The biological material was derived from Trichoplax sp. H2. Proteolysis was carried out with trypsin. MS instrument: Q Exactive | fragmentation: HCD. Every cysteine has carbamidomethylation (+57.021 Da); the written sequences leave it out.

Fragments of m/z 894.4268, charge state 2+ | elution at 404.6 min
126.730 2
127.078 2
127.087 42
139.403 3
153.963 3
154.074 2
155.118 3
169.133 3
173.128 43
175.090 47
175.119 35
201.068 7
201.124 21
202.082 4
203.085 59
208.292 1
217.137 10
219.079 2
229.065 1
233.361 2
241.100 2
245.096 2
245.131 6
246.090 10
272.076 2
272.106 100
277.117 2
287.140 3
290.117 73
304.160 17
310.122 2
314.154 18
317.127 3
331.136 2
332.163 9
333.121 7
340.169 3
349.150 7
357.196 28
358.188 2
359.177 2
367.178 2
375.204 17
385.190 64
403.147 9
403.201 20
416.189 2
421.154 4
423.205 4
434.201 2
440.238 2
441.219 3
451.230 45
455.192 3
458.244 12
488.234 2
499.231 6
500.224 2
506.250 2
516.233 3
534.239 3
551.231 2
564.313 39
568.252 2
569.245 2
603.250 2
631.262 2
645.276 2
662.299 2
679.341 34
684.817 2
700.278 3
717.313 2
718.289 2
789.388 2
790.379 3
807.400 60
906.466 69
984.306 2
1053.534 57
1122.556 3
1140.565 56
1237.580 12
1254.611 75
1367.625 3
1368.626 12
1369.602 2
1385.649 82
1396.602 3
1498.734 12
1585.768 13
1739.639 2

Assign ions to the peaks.
internal SI-CO 173.128; a2 175.090; y1 175.119; internal MS-H2O 201.068; internal SI 201.124; internal NS 202.082; b2 203.085; internal IM-CO 217.137; internal MS 219.079; internal IM 245.131; internal MN 246.090; b3-H2O 272.106; internal FE 277.117; b3 290.117; y2 304.160; internal MSI-H2O 314.154; internal MSI 332.163; internal MNS 333.121; internal NSF 349.150; internal IMN 359.177; a4 375.204; b4-H2O 385.190; b4 403.201; y3-NH3 434.201; y3 451.230; b5-H2O 516.233; b5 534.239; y4 564.313; b6-NH3 631.262; y5 679.341; y11-NH3(2+) 684.817; b7-NH3 718.289; y6-H2O 789.388; y6-NH3 790.379; y6 807.400; y7 906.466; y8 1053.534; y9-H2O 1122.556; y9 1140.565; y10-NH3 1237.580; y10 1254.611; y11-NH3 1368.626; y11 1385.649; y12 1498.734; y13 1585.768

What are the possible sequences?
AMSIMNSFVQDIFER (secure, 99%)

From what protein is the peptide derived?
Histone H2B (TRIADDRAFT_27729, B3S2I2, Trichoplax adhaerens), residues 57 to 71.

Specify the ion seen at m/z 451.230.
The peak at m/z 451.230 is the ion y3, which here means the last 3 residues (FER), charge 1+.

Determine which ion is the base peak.
m/z 272.106 is b3-H2O: the first 3 residues (AMS), charge 1+ after loss of water.

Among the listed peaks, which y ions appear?
y1, y2, y3, y4, y5, y6, y7, y8, y9, y10, y11, y12 and y13.